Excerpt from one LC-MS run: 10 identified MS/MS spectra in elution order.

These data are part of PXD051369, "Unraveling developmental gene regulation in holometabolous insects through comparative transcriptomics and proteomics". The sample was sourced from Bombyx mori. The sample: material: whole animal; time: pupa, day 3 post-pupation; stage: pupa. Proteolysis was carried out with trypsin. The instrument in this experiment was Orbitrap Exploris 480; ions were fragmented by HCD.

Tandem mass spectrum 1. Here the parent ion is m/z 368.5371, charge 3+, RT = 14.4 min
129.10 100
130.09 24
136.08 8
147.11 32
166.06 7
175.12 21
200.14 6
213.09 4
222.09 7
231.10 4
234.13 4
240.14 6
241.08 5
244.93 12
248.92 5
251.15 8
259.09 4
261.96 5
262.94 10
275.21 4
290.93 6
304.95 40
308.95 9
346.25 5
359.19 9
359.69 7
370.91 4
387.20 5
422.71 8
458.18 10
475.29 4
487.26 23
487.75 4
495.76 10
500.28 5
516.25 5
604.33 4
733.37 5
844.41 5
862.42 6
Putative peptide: IKEEEEAKK
Match confidence: almost certain
PTMs: none; Precursor mass error: +2.2 ppm; Intensity explained: 46%; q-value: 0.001; Protein match: EF-hand domain-containing protein (101746062, A0A8R2AKI3); Measured neutral mass: 1102.589 Da
Peak annotations:
129.10 100 y(1)-H2O
130.09 24 y(1)-NH3
136.08 8 unassigned
147.11 32 y(1)
166.06 7 unassigned
175.12 21 unassigned
200.14 6 unassigned
213.09 4 unassigned
222.09 7 unassigned
231.10 4 unassigned
234.13 4 unassigned
240.14 6 unassigned
241.08 5 unassigned
244.93 12 unassigned
248.92 5 unassigned
251.15 8 unassigned
259.09 4 unassigned
261.96 5 unassigned
262.94 10 unassigned
275.21 4 y(2)
290.93 6 unassigned
304.95 40 unassigned
308.95 9 unassigned
346.25 5 y(3)
359.19 9 unassigned
359.69 7 unassigned
370.91 4 unassigned
387.20 5 unassigned
422.71 8 y(7)-H2O(2+)
458.18 10 unassigned
475.29 4 y(4)
487.26 23 unassigned
487.75 4 unassigned
495.76 10 y(8)(2+)
500.28 5 unassigned
516.25 5 unassigned
604.33 4 y(5)
733.37 5 y(6)
844.41 5 y(7)-H2O
862.42 6 y(7)

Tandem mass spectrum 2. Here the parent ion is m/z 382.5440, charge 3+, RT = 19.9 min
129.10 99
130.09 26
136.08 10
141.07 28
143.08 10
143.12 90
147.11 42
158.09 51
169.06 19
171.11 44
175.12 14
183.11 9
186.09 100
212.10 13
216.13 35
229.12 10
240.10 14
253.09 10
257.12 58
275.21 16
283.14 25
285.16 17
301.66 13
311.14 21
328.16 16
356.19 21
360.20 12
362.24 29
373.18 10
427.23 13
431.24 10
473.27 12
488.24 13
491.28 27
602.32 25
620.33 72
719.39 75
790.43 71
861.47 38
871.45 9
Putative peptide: VANAAVEESKK
Match confidence: almost certain
PTMs: none; Precursor mass error: +1.2 ppm; Intensity explained: 84%; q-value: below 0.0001; Measured neutral mass: 1144.610 Da
Peak annotations:
129.10 99 y(1)-H2O
130.09 26 y(1)-NH3
136.08 10 unassigned
141.07 28 unassigned
143.08 10 int AA
143.12 90 a(2)
147.11 42 y(1)
158.09 51 int AN-CO
169.06 19 unassigned
171.11 44 b(2)
175.12 14 unassigned
183.11 9 unassigned
186.09 100 int AN
212.10 13 unassigned
216.13 35 int SK
229.12 10 int VE
240.10 14 unassigned
253.09 10 unassigned
257.12 58 int ANA
275.21 16 y(2)
283.14 25 unassigned
285.16 17 b(3)
301.66 13 y(5)-H2O(2+)
311.14 21 unassigned
328.16 16 int ANAA
356.19 21 b(4)
360.20 12 y(6)(2+)
362.24 29 y(3)
373.18 10 unassigned
427.23 13 b(5)
431.24 10 y(8)(2+)
473.27 12 y(4)-H2O
488.24 13 unassigned
491.28 27 y(4)
602.32 25 y(5)-H2O
620.33 72 y(5)
719.39 75 y(6)
790.43 71 y(7)
861.47 38 y(8)
871.45 9 unassigned

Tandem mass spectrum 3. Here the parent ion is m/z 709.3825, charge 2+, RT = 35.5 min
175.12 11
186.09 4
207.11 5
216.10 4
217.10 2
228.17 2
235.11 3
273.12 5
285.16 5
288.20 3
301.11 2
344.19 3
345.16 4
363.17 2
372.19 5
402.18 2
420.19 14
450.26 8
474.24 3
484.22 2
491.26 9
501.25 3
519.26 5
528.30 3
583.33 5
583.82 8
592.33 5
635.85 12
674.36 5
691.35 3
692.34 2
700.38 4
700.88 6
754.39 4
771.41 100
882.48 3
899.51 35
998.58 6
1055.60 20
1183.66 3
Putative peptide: FSQGVKPGNNTIR
Match confidence: almost certain
PTMs: none; Precursor mass error: +2.2 ppm; Intensity explained: 96%; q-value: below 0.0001; Measured neutral mass: 1416.750 Da
Peak annotations:
175.12 11 y(1)
186.09 4 int QG
207.11 5 a(2)
216.10 4 int SQ
217.10 2 b(2)-H2O
228.17 2 int VK
235.11 3 b(2)
273.12 5 int SQG
285.16 5 int QGV
288.20 3 y(2)
301.11 2 unassigned
344.19 3 unassigned
345.16 4 b(3)-H2O
363.17 2 b(3)
372.19 5 int SQGV
402.18 2 b(4)-H2O
420.19 14 b(4)
450.26 8 y(8)(2+)
474.24 3 unassigned
484.22 2 int PGNNT
491.26 9 a(5)
501.25 3 b(5)-H2O
519.26 5 b(5)
528.30 3 y(10)(2+)
583.33 5 y(11)-H2O(2+)
583.82 8 y(11)-NH3(2+)
592.33 5 y(11)(2+)
635.85 12 y(12)(2+)
674.36 5 y(6)
691.35 3 unassigned
692.34 2 unassigned
700.38 4 precursor-H2O(2+)
700.88 6 precursor-NH3(2+)
754.39 4 y(7)-NH3
771.41 100 y(7)
882.48 3 y(8)-NH3
899.51 35 y(8)
998.58 6 y(9)
1055.60 20 y(10)
1183.66 3 y(11)

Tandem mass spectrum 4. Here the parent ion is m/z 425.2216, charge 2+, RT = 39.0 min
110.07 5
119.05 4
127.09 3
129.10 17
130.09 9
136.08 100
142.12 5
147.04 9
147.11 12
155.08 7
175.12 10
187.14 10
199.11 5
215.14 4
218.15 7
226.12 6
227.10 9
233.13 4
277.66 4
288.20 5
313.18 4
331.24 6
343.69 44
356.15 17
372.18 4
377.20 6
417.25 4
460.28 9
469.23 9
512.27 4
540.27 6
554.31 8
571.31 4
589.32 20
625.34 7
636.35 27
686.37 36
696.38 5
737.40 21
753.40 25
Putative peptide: YPEELAK
Match confidence: almost certain
PTMs: none; Precursor mass error: +0.8 ppm; Intensity explained: 63%; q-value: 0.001; Measured neutral mass: 848.429 Da
Peak annotations:
110.07 5 unassigned
119.05 4 unassigned
127.09 3 unassigned
129.10 17 y(1)-H2O
130.09 9 y(1)-NH3
136.08 100 imm Y
142.12 5 unassigned
147.04 9 unassigned
147.11 12 y(1)
155.08 7 unassigned
175.12 10 unassigned
187.14 10 unassigned
199.11 5 int PE-CO
215.14 4 unassigned
218.15 7 y(2)
226.12 6 unassigned
227.10 9 int PE
233.13 4 a(2)
277.66 4 unassigned
288.20 5 unassigned
313.18 4 unassigned
331.24 6 y(3)
343.69 44 y(6)(2+)
356.15 17 int PEE
372.18 4 int EEL
377.20 6 unassigned
417.25 4 unassigned
460.28 9 y(4)
469.23 9 int PEEL
512.27 4 unassigned
540.27 6 int PEELA
554.31 8 unassigned
571.31 4 y(5)-H2O
589.32 20 y(5)
625.34 7 unassigned
636.35 27 unassigned
686.37 36 y(6)
696.38 5 unassigned
737.40 21 unassigned
753.40 25 unassigned

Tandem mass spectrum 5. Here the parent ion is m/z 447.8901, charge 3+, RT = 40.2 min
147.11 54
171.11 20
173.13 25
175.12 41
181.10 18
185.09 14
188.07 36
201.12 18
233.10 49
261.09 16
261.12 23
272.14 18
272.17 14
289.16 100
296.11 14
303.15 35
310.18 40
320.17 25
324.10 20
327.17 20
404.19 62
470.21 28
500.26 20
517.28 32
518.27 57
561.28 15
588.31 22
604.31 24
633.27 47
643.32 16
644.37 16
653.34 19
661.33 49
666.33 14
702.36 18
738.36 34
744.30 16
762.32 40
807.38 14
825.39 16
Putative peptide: YRPTYGSLDNR
Match confidence: almost certain
PTMs: none; Precursor mass error: +0.9 ppm; Intensity explained: 51%; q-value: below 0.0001; Protein match: Major facilitator superfamily (MFS) profile domain-containing protein (778474, A0A8R2GCI7); Measured neutral mass: 1340.648 Da
Peak annotations:
147.11 54 unassigned
171.11 20 unassigned
173.13 25 int SL-CO
175.12 41 y(1)
181.10 18 unassigned
185.09 14 unassigned
188.07 36 unassigned
201.12 18 int SL
233.10 49 unassigned
261.09 16 unassigned
261.12 23 unassigned
272.14 18 y(2)-NH3
272.17 14 unassigned
289.16 100 y(2)
296.11 14 unassigned
303.15 35 b(2)-NH3
310.18 40 unassigned
320.17 25 b(2)
324.10 20 unassigned
327.17 20 unassigned
404.19 62 y(3)
470.21 28 unassigned
500.26 20 b(4)-H2O
517.28 32 y(4)
518.27 57 b(4)
561.28 15 unassigned
588.31 22 unassigned
604.31 24 y(5)
633.27 47 unassigned
643.32 16 y(6)-H2O
644.37 16 unassigned
653.34 19 unassigned
661.33 49 y(6)
666.33 14 unassigned
702.36 18 unassigned
738.36 34 b(6)
744.30 16 unassigned
762.32 40 unassigned
807.38 14 b(7)-H2O
825.39 16 b(7)

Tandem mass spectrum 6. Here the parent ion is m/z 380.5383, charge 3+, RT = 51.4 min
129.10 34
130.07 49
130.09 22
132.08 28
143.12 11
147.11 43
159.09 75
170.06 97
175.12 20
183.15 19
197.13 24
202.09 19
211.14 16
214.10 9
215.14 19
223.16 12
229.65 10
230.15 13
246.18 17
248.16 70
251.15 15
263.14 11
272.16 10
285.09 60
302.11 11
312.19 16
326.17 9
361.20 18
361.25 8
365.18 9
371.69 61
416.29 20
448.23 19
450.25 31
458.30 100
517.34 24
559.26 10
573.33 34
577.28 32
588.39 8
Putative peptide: HIQALEC(cam)LR
Match confidence: highly likely
PTMs: carbamidomethylation on C7; Precursor mass error: +1.2 ppm; Intensity explained: 14%; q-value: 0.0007; Protein match: Transferrin-like domain-containing protein (A0A8R2AJ17); Measured neutral mass: 1138.593 Da
Peak annotations:
129.10 34 unassigned
130.07 49 unassigned
130.09 22 unassigned
132.08 28 unassigned
143.12 11 unassigned
147.11 43 unassigned
159.09 75 unassigned
170.06 97 unassigned
175.12 20 y(1)
183.15 19 unassigned
197.13 24 unassigned
202.09 19 unassigned
211.14 16 unassigned
214.10 9 unassigned
215.14 19 unassigned
223.16 12 a(2)
229.65 10 unassigned
230.15 13 unassigned
246.18 17 unassigned
248.16 70 unassigned
251.15 15 b(2)
263.14 11 unassigned
272.16 10 unassigned
285.09 60 unassigned
302.11 11 unassigned
312.19 16 unassigned
326.17 9 unassigned
361.20 18 b(3)-H2O
361.25 8 unassigned
365.18 9 unassigned
371.69 61 unassigned
416.29 20 unassigned
448.23 19 y(3)
450.25 31 b(4)
458.30 100 unassigned
517.34 24 unassigned
559.26 10 y(4)-H2O
573.33 34 unassigned
577.28 32 y(4)
588.39 8 unassigned

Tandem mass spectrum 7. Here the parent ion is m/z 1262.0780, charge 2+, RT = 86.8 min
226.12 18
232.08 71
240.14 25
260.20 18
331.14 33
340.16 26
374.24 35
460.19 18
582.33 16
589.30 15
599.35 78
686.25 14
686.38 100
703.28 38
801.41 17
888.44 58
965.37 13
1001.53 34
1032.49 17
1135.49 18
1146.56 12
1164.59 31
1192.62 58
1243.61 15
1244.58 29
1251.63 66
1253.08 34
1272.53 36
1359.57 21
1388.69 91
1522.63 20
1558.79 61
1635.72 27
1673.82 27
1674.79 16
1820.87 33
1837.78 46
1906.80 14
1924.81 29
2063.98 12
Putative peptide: AC(cam)VENEFDGIHSYLSDSPQNLK
Match confidence: almost certain
PTMs: carbamidomethylation on C2; Precursor mass error: +1.2 ppm; Intensity explained: 85%; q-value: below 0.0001; Protein match: Carboxylic ester hydrolase (A0A8R2AJI1); Measured neutral mass: 2522.141 Da
Peak annotations:
226.12 18 int PQ
232.08 71 b(2)
240.14 25 unassigned
260.20 18 y(2)
331.14 33 b(3)
340.16 26 int PQN
374.24 35 y(3)
460.19 18 b(4)
582.33 16 y(5)-NH3
589.30 15 unassigned
599.35 78 y(5)
686.25 14 b(6)-NH3
686.38 100 y(6)
703.28 38 b(6)
801.41 17 y(7)
888.44 58 y(8)
965.37 13 b(8)
1001.53 34 y(9)
1032.49 17 y(18)(2+)
1135.49 18 b(10)
1146.56 12 unassigned
1164.59 31 y(10)
1192.62 58 unassigned
1243.61 15 unassigned
1244.58 29 unassigned
1251.63 66 y(11)
1253.08 34 precursor-H2O(2+)
1272.53 36 b(11)
1359.57 21 b(12)
1388.69 91 y(12)
1522.63 20 b(13)
1558.79 61 y(14)
1635.72 27 b(14)
1673.82 27 y(15)
1674.79 16 unassigned
1820.87 33 unassigned
1837.78 46 b(16)
1906.80 14 b(17)-H2O
1924.81 29 b(17)
2063.98 12 y(18)

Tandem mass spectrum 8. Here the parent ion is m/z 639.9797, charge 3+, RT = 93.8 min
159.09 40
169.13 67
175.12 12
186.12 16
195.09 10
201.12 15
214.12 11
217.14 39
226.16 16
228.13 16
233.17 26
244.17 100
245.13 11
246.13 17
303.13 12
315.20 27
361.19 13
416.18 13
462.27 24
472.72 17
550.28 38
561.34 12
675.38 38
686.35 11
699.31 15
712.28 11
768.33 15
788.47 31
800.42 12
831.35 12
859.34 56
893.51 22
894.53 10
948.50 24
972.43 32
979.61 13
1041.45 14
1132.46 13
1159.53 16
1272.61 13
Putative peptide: LMSSGAVIEDDHIPFMR
Match confidence: highly likely
PTMs: none; Precursor mass error: +2.5 ppm; Intensity explained: 17%; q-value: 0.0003; Protein match: Glutaminyl-peptide cyclotransferase (A0A8R2GA92); Measured neutral mass: 1916.917 Da
Peak annotations:
159.09 40 unassigned
169.13 67 unassigned
175.12 12 y(1)
186.12 16 unassigned
195.09 10 unassigned
201.12 15 unassigned
214.12 11 unassigned
217.14 39 a(2)
226.16 16 unassigned
228.13 16 unassigned
233.17 26 unassigned
244.17 100 unassigned
245.13 11 b(2)
246.13 17 unassigned
303.13 12 unassigned
315.20 27 unassigned
361.19 13 unassigned
416.18 13 unassigned
462.27 24 unassigned
472.72 17 unassigned
550.28 38 y(4)
561.34 12 unassigned
675.38 38 unassigned
686.35 11 y(11)(2+)
699.31 15 unassigned
712.28 11 unassigned
768.33 15 unassigned
788.47 31 unassigned
800.42 12 y(6)
831.35 12 unassigned
859.34 56 unassigned
893.51 22 unassigned
894.53 10 unassigned
948.50 24 unassigned
972.43 32 unassigned
979.61 13 unassigned
1041.45 14 unassigned
1132.46 13 unassigned
1159.53 16 y(9)
1272.61 13 y(10)

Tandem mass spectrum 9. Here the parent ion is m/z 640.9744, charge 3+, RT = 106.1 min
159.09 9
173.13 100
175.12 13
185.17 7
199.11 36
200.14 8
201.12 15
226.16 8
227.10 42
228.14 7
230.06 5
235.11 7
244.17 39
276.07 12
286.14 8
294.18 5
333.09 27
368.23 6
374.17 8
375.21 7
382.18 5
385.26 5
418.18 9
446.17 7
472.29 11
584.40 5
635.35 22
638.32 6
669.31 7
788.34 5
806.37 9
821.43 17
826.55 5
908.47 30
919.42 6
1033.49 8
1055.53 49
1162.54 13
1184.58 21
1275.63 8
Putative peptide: SLC(cam)DGLIENLHYMMPK
Match confidence: almost certain
PTMs: carbamidomethylation on C3; Precursor mass error: +3.6 ppm; Intensity explained: 42%; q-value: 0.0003; Protein match: Sedoheptulokinase (101739194, A0A8R2AKZ8); Measured neutral mass: 1919.901 Da
Peak annotations:
159.09 9 unassigned
173.13 100 a(2)
175.12 13 unassigned
185.17 7 unassigned
199.11 36 unassigned
200.14 8 unassigned
201.12 15 b(2)
226.16 8 y(2)-H2O
227.10 42 unassigned
228.14 7 unassigned
230.06 5 unassigned
235.11 7 unassigned
244.17 39 y(2)
276.07 12 unassigned
286.14 8 int DGL
294.18 5 unassigned
333.09 27 int C(cam)DG
368.23 6 unassigned
374.17 8 unassigned
375.21 7 y(3)
382.18 5 unassigned
385.26 5 unassigned
418.18 9 unassigned
446.17 7 int LC(cam)DG
472.29 11 unassigned
584.40 5 unassigned
635.35 22 unassigned
638.32 6 y(10)(2+)
669.31 7 y(5)
788.34 5 unassigned
806.37 9 y(6)
821.43 17 unassigned
826.55 5 unassigned
908.47 30 unassigned
919.42 6 unassigned
1033.49 8 y(8)
1055.53 49 unassigned
1162.54 13 y(9)
1184.58 21 unassigned
1275.63 8 y(10)

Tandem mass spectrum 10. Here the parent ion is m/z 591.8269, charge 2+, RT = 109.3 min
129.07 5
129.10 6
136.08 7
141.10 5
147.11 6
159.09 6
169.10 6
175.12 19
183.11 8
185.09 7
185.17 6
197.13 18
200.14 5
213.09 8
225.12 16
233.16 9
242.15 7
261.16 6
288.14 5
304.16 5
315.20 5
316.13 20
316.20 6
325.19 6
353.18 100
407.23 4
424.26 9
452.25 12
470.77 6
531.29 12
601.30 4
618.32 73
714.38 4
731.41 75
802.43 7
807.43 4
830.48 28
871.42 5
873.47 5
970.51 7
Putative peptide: (pyro)-QLQVLSNLER
Match confidence: almost certain
PTMs: cyclisation to pyroglutamate on the N-terminus; Precursor mass error: -1.0 ppm; Intensity explained: 72%; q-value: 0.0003; Measured neutral mass: 1181.639 Da
Peak annotations:
129.07 5 unassigned
129.10 6 unassigned
136.08 7 unassigned
141.10 5 unassigned
147.11 6 unassigned
159.09 6 unassigned
169.10 6 unassigned
175.12 19 y(1)
183.11 8 unassigned
185.09 7 unassigned
185.17 6 unassigned
197.13 18 a(2)
200.14 5 unassigned
213.09 8 unassigned
225.12 16 b(2)
233.16 9 unassigned
242.15 7 int LQ
261.16 6 unassigned
288.14 5 unassigned
304.16 5 y(2)
315.20 5 unassigned
316.13 20 unassigned
316.20 6 unassigned
325.19 6 a(3)
353.18 100 b(3)
407.23 4 y(7)-NH3(2+)
424.26 9 a(4)
452.25 12 b(4)
470.77 6 y(8)-H2O(2+)
531.29 12 y(4)
601.30 4 y(5)-NH3
618.32 73 y(5)
714.38 4 y(6)-NH3
731.41 75 y(6)
802.43 7 unassigned
807.43 4 unassigned
830.48 28 y(7)
871.42 5 unassigned
873.47 5 unassigned
970.51 7 unassigned